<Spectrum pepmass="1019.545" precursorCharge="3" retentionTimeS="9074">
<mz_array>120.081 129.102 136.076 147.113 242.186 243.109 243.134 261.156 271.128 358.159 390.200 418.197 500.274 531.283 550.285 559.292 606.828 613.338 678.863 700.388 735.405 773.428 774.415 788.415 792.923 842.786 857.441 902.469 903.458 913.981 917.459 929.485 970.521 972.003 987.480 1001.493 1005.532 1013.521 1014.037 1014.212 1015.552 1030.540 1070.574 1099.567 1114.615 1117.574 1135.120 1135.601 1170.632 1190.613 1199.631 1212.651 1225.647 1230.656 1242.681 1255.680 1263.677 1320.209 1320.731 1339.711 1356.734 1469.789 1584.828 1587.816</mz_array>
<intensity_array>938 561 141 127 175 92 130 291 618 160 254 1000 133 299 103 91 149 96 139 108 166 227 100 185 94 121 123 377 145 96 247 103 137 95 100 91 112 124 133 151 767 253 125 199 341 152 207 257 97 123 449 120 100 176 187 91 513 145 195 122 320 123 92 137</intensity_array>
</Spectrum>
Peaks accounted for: 120.081 (imm(F)), 129.102 (y1-H2O+), 147.113 (y1+), 242.186 (int(LK)), 243.109 (int(NQ)), 243.134 (a2+), 261.156 (y2+), 271.128 (b2+), 358.159 (int(LED)), 390.200 (y3+), 418.197 (b3+), 500.274 (int(LKEE)), 531.283 (b4+), 550.285 (b9-H2O++), 559.292 (b9++), 606.828 (b10-H2O++), 613.338 (y10-NH3++), 678.863 (y11++), 735.405 (y12++), 773.428 (y6+), 788.415 (b6+), 792.923 (y13++), 857.441 (y14++), 902.469 (y7+), 913.981 (y15++), 917.459 (b7+), 970.521 (y16++), 972.003 (b16++), 1005.532 (y17-NH3++), 1013.521 (parent-H2O+++), 1014.037 (y17++), 1015.552 (y8+), 1030.540 (b8+), 1070.574 (y18++), 1099.567 (b9-H2O+), 1114.615 (y9+), 1117.574 (b9+), 1135.120 (y19++), 1190.613 (b20-H2O++), 1199.631 (b20++), 1212.651 (b10-H2O+), 1225.647 (y10-NH3+), 1230.656 (b10+), 1242.681 (y10+), 1263.677 (y21++), 1320.209 (y22++), 1339.711 (y11-NH3+), 1356.734 (y11+), 1469.789 (y12+), 1584.828 (y13+), 1587.816 (b13+)
Top hit: [+27.9949]-ELFLKEEISLLEDLNQVIENRLENK 0.90
Chemical formula: C135H222N34O46
Explained intensity: 88%
Source protein: Sarcalumenin (Srl, Q7TQ48)
Residues: 304-328
Neutral mass: 3055.613 Da

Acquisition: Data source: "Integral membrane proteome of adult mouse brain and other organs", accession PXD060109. The sample comes from Mus musculus. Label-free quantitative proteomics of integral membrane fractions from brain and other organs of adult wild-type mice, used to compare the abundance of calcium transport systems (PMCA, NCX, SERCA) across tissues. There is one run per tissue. Proteolytic enzyme: trypsin.